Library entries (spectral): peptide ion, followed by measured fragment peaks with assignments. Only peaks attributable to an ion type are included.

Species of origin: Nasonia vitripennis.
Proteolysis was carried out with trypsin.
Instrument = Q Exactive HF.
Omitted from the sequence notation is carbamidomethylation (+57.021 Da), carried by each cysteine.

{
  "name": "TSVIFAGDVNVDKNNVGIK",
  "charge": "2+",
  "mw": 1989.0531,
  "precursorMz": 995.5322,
  "mz_array": [147.112, 189.087, 233.166, 261.160, 270.144, 288.155, 300.192, 317.217, 373.244, 383.229, 401.238, 416.286, 520.315, 530.294, 548.309, 600.344, 601.336, 619.339, 644.370, 686.364, 686.867, 721.878, 772.470, 791.394, 795.415, 843.430, 851.958, 887.496, 901.487, 986.552, 987.033, 1083.581, 1100.608, 1103.579, 1199.681, 1296.680, 1314.708, 1353.707, 1354.712, 1371.720, 1425.741, 1442.756, 1572.808, 1574.795, 1589.826, 1673.863, 1702.922],
  "intensity_array": [0.18, 0.15, 0.04, 0.11, 1.00, 0.88, 0.04, 0.33, 0.18, 0.08, 0.46, 0.05, 0.05, 0.15, 0.12, 0.05, 0.15, 0.04, 0.19, 0.11, 0.12, 0.14, 0.32, 0.12, 0.49, 0.04, 0.26, 0.29, 0.15, 0.19, 0.16, 0.08, 0.44, 0.04, 0.31, 0.08, 0.21, 0.05, 0.14, 0.98, 0.13, 0.81, 0.12, 0.08, 0.79, 0.05, 0.12],
  "label": ["y1", "b2", "int IF-CO", "int IF", "b3-H2O", "b3", "y3-NH3", "y3", "a4", "b4-H2O", "b4", "y4", "a5", "b5-H2O", "b5", "y11²⁺", "b6-H2O", "b6", "y6", "y13²⁺", "y13²⁺ M+1", "y14²⁺", "y7", "b8", "y15²⁺", "y16-NH3²⁺", "y16²⁺", "y8", "y17²⁺", "y9", "precursor-NH3²⁺", "y10-NH3", "y10", "b11", "y11", "y12-H2O", "y12", "y13-H2O", "y13-NH3", "y13", "y14-NH3", "y14", "y15-NH3", "b15", "y15", "b16", "y16"]
}
Confidence: 99%

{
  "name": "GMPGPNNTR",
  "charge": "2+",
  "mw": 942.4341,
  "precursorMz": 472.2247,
  "mz_array": [70.066, 74.061, 112.087, 127.087, 155.081, 158.093, 161.074, 175.119, 189.069, 216.097, 301.155, 329.665, 369.191, 378.193, 504.251, 601.299, 658.324, 755.379],
  "intensity_array": [0.28, 0.09, 0.03, 0.03, 0.11, 0.02, 0.15, 0.13, 0.04, 0.04, 0.14, 0.04, 0.03, 1.00, 0.02, 0.21, 0.24, 0.15],
  "label": ["imm. P", "imm. T", "imm. R-NH3", "int PG-CO", "int PG", "y1-NH3", "a2", "y1", "b2", "int NT", "y5²⁺", "y6²⁺", "y7-H2O²⁺", "y7²⁺", "y4", "y5", "y6", "y7"]
}
Confidence: 99%

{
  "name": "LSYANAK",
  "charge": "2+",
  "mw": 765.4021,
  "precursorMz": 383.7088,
  "mz_array": [60.045, 84.081, 86.097, 87.056, 129.102, 130.087, 136.076, 147.113, 173.128, 201.124, 332.196, 403.230, 549.276, 566.293, 653.321],
  "intensity_array": [0.07, 0.23, 1.00, 0.08, 0.44, 0.06, 0.19, 0.13, 0.10, 0.06, 0.02, 0.06, 0.22, 0.07, 0.07],
  "label": ["imm. S", "imm. K-NH3", "imm. L/I", "imm. N", "y1-H2O", "y1-NH3", "imm. Y", "y1", "a2", "b2", "y3", "y4", "b5", "y5", "y6"]
}
Confidence: 99%

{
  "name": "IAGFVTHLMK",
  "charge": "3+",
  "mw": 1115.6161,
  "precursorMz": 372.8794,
  "mz_array": [84.081, 86.097, 101.071, 110.071, 120.081, 129.066, 129.102, 130.086, 147.113, 157.133, 173.129, 177.102, 185.128, 201.123, 205.097, 239.113, 251.151, 276.134, 278.153, 338.183, 352.198, 364.711, 391.237, 438.244, 451.266, 466.751, 502.272, 528.295, 629.341, 728.411, 875.479, 932.507],
  "intensity_array": [0.09, 1.00, 0.03, 0.04, 0.42, 0.03, 0.11, 0.09, 0.18, 0.17, 0.02, 0.20, 0.07, 0.02, 0.08, 0.04, 0.03, 0.07, 0.05, 0.04, 0.07, 0.02, 0.06, 0.04, 0.04, 0.05, 0.03, 0.05, 0.19, 0.16, 0.02, 0.02],
  "label": ["imm. K-NH3", "imm. L/I", "int AG-CO", "imm. H", "imm. F", "int AG", "y1-H2O", "y1-NH3", "y1", "a2", "int VT-CO", "int GF-CO", "b2", "int VT", "int GF", "int TH", "int HL", "int AGF", "y2", "int VTH", "int THL", "y6²⁺", "y3", "y7²⁺", "int VTHL", "y8²⁺", "y9²⁺", "y4", "y5", "y6", "y7", "y8"]
}
Confidence: 99%

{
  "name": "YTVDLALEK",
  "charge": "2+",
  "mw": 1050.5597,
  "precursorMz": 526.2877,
  "mz_array": [74.061, 84.045, 84.081, 86.097, 129.102, 130.086, 136.075, 147.113, 173.128, 183.113, 185.128, 201.123, 237.123, 247.107, 258.145, 265.117, 276.155, 300.155, 316.149, 328.186, 346.174, 389.239, 399.224, 413.239, 460.276, 573.360, 688.386, 787.454, 888.502],
  "intensity_array": [0.01, 0.01, 0.04, 0.13, 0.06, 0.04, 1.00, 0.09, 0.08, 0.01, 0.02, 0.03, 0.50, 0.17, 0.04, 0.17, 0.08, 0.08, 0.03, 0.03, 0.03, 0.12, 0.06, 0.04, 0.10, 0.13, 0.28, 0.42, 0.18],
  "label": ["imm. T", "imm. E-H2O", "imm. K-NH3", "imm. L/I", "y1-H2O", "y1-NH3", "imm. Y", "y1", "int TV-CO", "int TV-H2O", "int LA", "int TV", "a2", "b2-H2O", "y2-H2O", "b2", "y2", "int DLA", "int TVD", "int VDL", "b3-H2O", "y3", "int VDLA", "int DLAL", "y4", "y5", "y6", "y7", "y8"]
}
Confidence: 99%

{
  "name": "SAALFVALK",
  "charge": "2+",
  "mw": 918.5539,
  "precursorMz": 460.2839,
  "mz_array": [72.081, 84.081, 86.097, 115.087, 120.081, 129.102, 130.086, 131.081, 143.082, 143.118, 147.112, 157.133, 159.076, 171.113, 185.127, 230.113, 233.165, 247.144, 260.196, 261.159, 318.181, 331.233, 332.196, 430.303, 577.369, 690.455, 761.491],
  "intensity_array": [0.42, 0.17, 1.00, 0.04, 0.48, 0.28, 0.13, 0.99, 0.04, 0.08, 0.26, 0.17, 0.81, 0.05, 0.08, 0.32, 0.04, 0.04, 0.13, 0.05, 0.09, 0.16, 0.09, 0.11, 0.33, 0.16, 0.19],
  "label": ["imm. V", "imm. K-NH3", "imm. L/I", "int AA-CO", "imm. F", "y1-H2O", "y1-NH3", "a2", "int AA", "int VA-CO", "y1", "int AL-CO", "b2", "int VA", "int AL", "b3", "int LF-CO", "int FV", "y2", "int LF", "int FVA", "y3", "int ALF", "y4", "y5", "y6", "y7"]
}
Confidence: 99%